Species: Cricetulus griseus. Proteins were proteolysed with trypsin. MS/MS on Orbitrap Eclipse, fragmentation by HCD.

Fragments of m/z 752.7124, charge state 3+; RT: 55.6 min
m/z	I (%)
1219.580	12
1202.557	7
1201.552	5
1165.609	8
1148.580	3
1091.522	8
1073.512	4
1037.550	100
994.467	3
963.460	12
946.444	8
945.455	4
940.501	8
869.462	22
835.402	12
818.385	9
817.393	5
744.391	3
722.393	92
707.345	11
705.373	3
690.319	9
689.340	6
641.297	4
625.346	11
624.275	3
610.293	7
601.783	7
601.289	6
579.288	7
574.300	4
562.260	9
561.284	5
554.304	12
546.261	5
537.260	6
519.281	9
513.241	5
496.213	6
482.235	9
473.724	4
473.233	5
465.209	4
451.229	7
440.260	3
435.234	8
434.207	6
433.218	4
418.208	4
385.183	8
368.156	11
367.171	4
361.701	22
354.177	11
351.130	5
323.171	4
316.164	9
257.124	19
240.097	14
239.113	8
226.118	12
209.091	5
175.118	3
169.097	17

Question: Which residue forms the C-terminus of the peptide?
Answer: Arginine, symbol R.

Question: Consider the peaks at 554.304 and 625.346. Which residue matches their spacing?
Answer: The gap amounts to 71.042; the matching residue is alanine (A) at residue mass 71.037.

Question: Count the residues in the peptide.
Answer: Peptide length = 21 residues.

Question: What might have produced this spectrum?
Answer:
- QPPQQQQQQQPAFPAGGPPAR (prob. 99%)

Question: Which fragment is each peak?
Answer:
169.10	internal PA
175.12	y1+
209.09	b2-NH3+
226.12	b2+
257.12	internal QQ
316.16	internal PAF
323.17	b3+
354.18	internal PQQ
361.70	y8++
385.18	internal QQQ
433.22	b4-H2O+
434.21	b4-NH3+
435.23	y9++
440.26	y4+
451.23	b4+
482.24	internal PQQQ
513.24	internal QQQQ
519.28	y11++
554.30	y6+
562.26	b5-NH3+
579.29	b5+
610.29	internal PQQQQ
625.35	y7+
689.34	b6-H2O+
690.32	b6-NH3+
705.37	y8-NH3+
707.35	b6+
722.39	y8+
817.39	b7-H2O+
818.39	b7-NH3+
835.40	b7+
869.46	y9+
940.50	y10+
945.46	b8-H2O+
946.44	b8-NH3+
963.46	b8+
1037.55	y11+
1073.51	b9-H2O+
1091.52	b9+
1148.58	y12-NH3+
1165.61	y12+
1202.56	b10-NH3+
1219.58	b10+

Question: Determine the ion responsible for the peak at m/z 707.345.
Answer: m/z 707.345 is due to b6+, that is, the first 6 residues (QPPQQQ), charge 1+.

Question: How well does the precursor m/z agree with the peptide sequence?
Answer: Theory gives m/z 752.7138; the error is then -1.9 ppm.